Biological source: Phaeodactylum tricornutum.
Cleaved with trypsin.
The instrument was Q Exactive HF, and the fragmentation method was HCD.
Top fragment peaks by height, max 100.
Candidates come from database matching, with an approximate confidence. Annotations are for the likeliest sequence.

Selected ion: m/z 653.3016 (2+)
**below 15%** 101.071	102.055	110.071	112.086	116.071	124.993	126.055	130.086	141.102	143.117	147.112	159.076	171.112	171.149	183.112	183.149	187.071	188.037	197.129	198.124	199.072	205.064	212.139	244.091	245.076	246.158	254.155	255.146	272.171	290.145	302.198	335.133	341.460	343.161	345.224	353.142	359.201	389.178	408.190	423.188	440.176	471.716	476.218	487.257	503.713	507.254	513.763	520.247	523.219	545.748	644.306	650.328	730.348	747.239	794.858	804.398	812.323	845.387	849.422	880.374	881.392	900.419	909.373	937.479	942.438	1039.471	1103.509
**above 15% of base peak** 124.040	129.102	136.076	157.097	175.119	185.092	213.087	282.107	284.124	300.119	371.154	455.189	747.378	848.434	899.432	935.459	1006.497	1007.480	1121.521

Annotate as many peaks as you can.
175.119 = y_1; 272.171 = y_2; 359.201 = y_3; 487.257 = y_4; 650.328 = y_5; 747.378 = y_6; 848.434 = y_7; 935.459 = y_8; 1006.497 = y_9; 1121.521 = y_10; 185.092 = b_2; 300.119 = b_3; 371.154 = b_4; 255.146 = y_2-NH3; 730.348 = y_6-NH3; 1103.509 = y_10-H2O; 282.107 = b_3-H2O; 353.142 = b_4-H2O; 440.176 = b_5-H2O; 157.097 = a_2; 343.161 = a_4; 644.306 = precursor-H2O++; 159.076 = int(AS); 187.071 = int(DA); 213.087 = int(PD); 284.124 = int(PDA); 101.071 = immonium Q; 112.086 = immonium R-NH3; 136.076 = immonium Y

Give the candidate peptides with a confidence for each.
{"SPDASTPYQSPR": "90%"}

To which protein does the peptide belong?
Uncharacterized protein (PHATRDRAFT_45990, B7FZE8), residues 122 to 133.